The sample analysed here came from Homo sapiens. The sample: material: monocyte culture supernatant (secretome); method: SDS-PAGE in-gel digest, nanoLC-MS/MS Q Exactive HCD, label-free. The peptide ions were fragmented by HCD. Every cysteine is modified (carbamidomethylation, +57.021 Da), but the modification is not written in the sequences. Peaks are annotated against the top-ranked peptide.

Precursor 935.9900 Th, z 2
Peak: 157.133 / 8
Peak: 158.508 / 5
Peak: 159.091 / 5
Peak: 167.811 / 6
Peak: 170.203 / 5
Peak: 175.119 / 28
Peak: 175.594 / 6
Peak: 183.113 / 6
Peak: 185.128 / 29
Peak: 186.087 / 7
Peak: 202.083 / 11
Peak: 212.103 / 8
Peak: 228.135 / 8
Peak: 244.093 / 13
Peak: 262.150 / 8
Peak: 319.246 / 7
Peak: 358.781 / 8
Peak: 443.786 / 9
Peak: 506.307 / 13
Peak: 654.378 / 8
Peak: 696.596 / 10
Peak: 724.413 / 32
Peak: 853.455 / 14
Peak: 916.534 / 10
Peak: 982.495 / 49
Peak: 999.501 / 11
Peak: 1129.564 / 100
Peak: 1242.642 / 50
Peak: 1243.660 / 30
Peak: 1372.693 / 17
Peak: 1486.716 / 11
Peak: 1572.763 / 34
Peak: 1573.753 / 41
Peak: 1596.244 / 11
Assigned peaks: y1 +R at 175.119; y4 +AIF at 506.307; y6 +AF at 724.413; y7 +E at 853.455; y8 +E at 982.495; y9 +F at 1129.564; y10 +L at 1242.642; y13 +SNE at 1572.763; b2 +IA at 185.128; b9-H2O at 999.501; a2 at 157.133; int SN at 202.083; int NE at 244.093
Possible sequences:
1. IAISNELFEEAFAIFR selected as M+1, 0.50
2. IAISN(deam)ELFEEAFAIFR, 0.40
Protein match: Clathrin heavy chain 1 (CLTC, Q00610)
Protein positions: 1058-1073
Organism: Homo sapiens